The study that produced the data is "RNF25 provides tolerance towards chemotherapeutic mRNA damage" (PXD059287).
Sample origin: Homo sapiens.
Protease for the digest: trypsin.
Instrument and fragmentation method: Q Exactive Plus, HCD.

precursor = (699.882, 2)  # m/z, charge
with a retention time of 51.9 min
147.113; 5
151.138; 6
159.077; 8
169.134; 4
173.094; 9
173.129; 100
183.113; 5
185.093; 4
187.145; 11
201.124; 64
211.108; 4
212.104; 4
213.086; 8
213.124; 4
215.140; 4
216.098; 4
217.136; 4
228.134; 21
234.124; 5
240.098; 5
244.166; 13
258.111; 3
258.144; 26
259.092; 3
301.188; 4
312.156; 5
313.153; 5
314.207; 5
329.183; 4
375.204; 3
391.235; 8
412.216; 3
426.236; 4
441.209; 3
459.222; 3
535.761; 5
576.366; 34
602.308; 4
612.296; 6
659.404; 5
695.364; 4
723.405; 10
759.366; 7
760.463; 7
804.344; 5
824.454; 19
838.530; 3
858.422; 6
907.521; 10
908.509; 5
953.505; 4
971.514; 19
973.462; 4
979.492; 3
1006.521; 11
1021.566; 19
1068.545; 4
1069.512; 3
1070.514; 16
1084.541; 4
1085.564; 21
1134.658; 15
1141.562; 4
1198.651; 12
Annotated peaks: y1+ (151.14) | a2+ (173.13) | b2-H2O+ (183.11) | internal TI-CO (187.15) | b2+ (201.12) | internal PN (212.10) | internal TI (215.14) | internal NT (216.10) | internal IN (228.13) | internal PNT (313.15) | b3+ (314.21) | internal NTI (329.18) | internal INF (375.20) | internal PNTI (426.24) | y5+ (576.37) | y6-CH4SO+ (659.40) | y6+ (723.41) | y7+ (824.45) | y8-CH4SO+ (907.52) | y8-H2O+ (953.51) | y8+ (971.51) | y9-CH4SO+ (1021.57) | y9-NH3+ (1068.55) | y9+ (1085.56) | y10+ (1198.65)
Sequence: TVINFTM(ox)PNTIK(+4)
Est. probability: 0.99
Alternatives: nothing close
Elemental formula: C62H99[2H]4N15O19S; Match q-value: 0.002; Taxon: Homo sapiens; Residues the ladder does not order: T1-V2, P8-I11